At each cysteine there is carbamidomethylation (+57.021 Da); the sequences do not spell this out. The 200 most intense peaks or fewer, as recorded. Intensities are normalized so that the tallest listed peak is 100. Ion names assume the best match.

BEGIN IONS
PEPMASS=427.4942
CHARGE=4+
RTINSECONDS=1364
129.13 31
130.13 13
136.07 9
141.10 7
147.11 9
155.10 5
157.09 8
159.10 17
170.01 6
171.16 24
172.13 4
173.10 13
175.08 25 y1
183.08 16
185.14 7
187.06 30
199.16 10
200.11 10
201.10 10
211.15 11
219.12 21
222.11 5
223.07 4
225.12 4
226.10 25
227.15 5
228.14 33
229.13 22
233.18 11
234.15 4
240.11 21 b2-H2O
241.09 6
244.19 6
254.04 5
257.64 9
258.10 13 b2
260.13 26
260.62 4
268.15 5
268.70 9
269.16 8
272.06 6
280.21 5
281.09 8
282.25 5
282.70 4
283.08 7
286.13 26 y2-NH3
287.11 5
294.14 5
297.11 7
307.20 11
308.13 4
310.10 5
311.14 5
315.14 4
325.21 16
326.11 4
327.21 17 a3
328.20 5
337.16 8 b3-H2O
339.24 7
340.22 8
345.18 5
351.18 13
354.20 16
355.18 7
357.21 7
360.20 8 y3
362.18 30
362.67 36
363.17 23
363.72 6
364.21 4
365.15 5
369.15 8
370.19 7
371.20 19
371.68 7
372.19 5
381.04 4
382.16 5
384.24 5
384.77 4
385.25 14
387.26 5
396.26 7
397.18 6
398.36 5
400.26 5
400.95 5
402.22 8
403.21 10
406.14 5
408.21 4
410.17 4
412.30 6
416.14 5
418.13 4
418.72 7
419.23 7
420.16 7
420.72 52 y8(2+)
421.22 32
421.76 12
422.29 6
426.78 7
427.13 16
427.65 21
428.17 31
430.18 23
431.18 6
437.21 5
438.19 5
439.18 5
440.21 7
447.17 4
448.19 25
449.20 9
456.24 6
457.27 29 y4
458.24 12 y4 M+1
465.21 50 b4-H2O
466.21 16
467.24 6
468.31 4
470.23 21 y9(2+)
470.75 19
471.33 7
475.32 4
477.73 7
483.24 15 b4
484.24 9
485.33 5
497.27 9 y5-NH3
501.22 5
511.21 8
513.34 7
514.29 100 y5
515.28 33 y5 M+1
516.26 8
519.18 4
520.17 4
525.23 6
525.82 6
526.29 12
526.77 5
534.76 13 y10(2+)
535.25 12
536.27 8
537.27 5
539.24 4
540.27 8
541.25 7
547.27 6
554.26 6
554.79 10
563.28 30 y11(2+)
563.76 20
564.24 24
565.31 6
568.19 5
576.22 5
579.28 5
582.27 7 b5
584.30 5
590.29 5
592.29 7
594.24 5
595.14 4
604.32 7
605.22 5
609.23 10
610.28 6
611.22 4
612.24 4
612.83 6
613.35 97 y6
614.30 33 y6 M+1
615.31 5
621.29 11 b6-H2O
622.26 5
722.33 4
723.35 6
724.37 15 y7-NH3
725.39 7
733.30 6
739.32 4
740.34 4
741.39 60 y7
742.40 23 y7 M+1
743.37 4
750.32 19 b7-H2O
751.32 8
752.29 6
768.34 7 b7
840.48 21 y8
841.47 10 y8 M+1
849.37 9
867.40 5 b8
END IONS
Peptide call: EKPQVGEVVQVGPGKR
Match probability: 0.99
Not ruled out: none
Mods: none
Chemical formula: C74H127N23O23
Calculated monoisotopic mass: 1705.9475 Da
Intensity explained: 34%
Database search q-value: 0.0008
Observed mass: 1705.948 Da

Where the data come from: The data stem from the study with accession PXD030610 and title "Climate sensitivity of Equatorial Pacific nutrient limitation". The sample: organism: marine plankton community; material: filtered near-surface seawater particles. The sample was digested using trypsin. MS used: Orbitrap Fusion. MS2 resolution: low (0.5 m/z tolerance).